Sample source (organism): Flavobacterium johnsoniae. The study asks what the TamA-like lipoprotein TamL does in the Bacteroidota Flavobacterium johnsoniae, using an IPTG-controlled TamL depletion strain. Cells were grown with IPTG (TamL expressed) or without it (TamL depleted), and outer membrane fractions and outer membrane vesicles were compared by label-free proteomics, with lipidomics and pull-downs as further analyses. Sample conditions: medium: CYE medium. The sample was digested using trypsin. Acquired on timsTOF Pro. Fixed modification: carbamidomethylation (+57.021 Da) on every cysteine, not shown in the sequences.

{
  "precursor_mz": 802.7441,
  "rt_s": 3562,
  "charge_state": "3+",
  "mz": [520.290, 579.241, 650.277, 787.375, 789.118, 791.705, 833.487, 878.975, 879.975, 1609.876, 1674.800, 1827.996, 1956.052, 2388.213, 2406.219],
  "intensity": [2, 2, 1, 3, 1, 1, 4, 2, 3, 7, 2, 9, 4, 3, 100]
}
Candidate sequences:
#1 GTEYQAFGGSKPNHVTVLPFTR, 0.90
Calculated mass: 2405.2128 Da
Cleavages seen: 7 of 21
Precursor neutral mass: 2405.210 Da
What each peak is: 2406.219 p; 1827.996 y17; 1609.876 y15; 833.487 y7; 1956.052 y18; 787.375 b15(2+); 520.290 y4; 579.241 b5; 878.975 y16(2+); 1674.800 b16; 650.277 b6